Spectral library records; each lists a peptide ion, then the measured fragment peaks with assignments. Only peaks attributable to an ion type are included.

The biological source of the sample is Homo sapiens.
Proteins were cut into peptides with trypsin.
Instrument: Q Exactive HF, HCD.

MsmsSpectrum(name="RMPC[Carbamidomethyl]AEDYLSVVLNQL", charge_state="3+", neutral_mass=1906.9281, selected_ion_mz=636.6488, masses=[132.102, 136.076, 159.113, 183.113, 185.165, 187.108, 199.145, 201.088, 201.123, 213.160, 228.134, 242.150, 243.108, 243.134, 251.102, 260.159, 268.165, 279.097, 282.181, 286.176, 288.148, 300.191, 316.114, 327.204, 356.193, 357.175, 374.203, 430.672, 470.259, 487.286, 512.204, 517.238, 545.231, 569.329, 573.197, 586.349, 588.275, 603.256, 612.264, 616.267, 717.314, 745.310, 843.313, 860.337, 995.408, 1023.401, 1108.492, 1136.485, 1205.508, 1223.513, 1322.579], heights=[7, 55, 13, 3, 8, 15, 4, 5, 4, 9, 8, 14, 27, 10, 7, 10, 4, 3, 7, 17, 13, 4, 4, 4, 10, 11, 9, 4, 5, 4, 7, 3, 15, 4, 5, 3, 6, 7, 3, 16, 3, 14, 3, 100, 4, 52, 5, 7, 19, 5, 6], assignment=["y(1)", "immonium Y", "int SV-CO", "int LS-H2O", "int VL-CO", "int SV", "int VV", "int AE", "int LS", "int VL", "int LN", "y(2)-H2O", "int NQ", "y(2)-NH3", "int DY-CO", "y(2)", "int SVV-H2O", "int DY", "int LSV-H2O", "int SVV", "b(2)", "int LSV", "int AED", "int VLN", "y(3)-H2O", "y(3)-NH3", "y(3)", "b(7)²⁺", "y(4)-NH3", "y(4)", "b(8)²⁺", "a(4)", "b(4)", "y(5)-NH3", "int PC[Carbamidomethyl]AED", "y(5)", "a(5)", "b(10)-H2O²⁺", "b(10)²⁺", "b(5)", "a(6)", "b(6)", "b(7)-NH3", "b(7)", "a(8)", "b(8)", "a(9)", "b(9)", "b(10)-H2O", "b(10)", "b(11)"])
Probability correct: 0.99

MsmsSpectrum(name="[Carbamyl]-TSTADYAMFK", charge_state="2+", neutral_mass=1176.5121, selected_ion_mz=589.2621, masses=[120.081, 129.102, 130.086, 136.076, 145.061, 145.097, 147.113, 155.081, 161.092, 171.076, 173.092, 187.071, 189.087, 203.084, 207.112, 214.082, 235.107, 270.109, 276.171, 279.098, 288.117, 294.181, 315.130, 333.139, 350.134, 366.148, 375.152, 386.165, 421.172, 425.221, 481.174, 496.258, 519.205, 659.321, 774.347, 845.385, 946.435, 1033.464], heights=[47, 46, 32, 30, 69, 12, 58, 8, 37, 30, 10, 8, 25, 5, 7, 30, 9, 10, 13, 10, 17, 96, 45, 6, 49, 10, 14, 11, 21, 62, 8, 50, 8, 69, 100, 87, 46, 45], assignment=["immonium F", "y(1)-H2O", "y(1)-NH3", "immonium Y", "b(1)", "int TA-CO", "y(1)", "int TA-H2O", "int ST-CO", "int ST-H2O", "int TA", "int AD", "int ST", "int AM", "int YA-CO", "b(2)-H2O", "int YA", "int TAD-H2O", "y(2)-H2O", "int DY", "int TAD", "y(2)", "b(3)-H2O", "b(3)", "int ADY", "int YAM", "int STAD", "b(4)-H2O", "int ADYA", "y(3)", "int DYAM", "y(4)", "b(5)", "y(5)", "y(6)", "y(7)", "y(8)", "y(9)"])
Probability correct: 0.90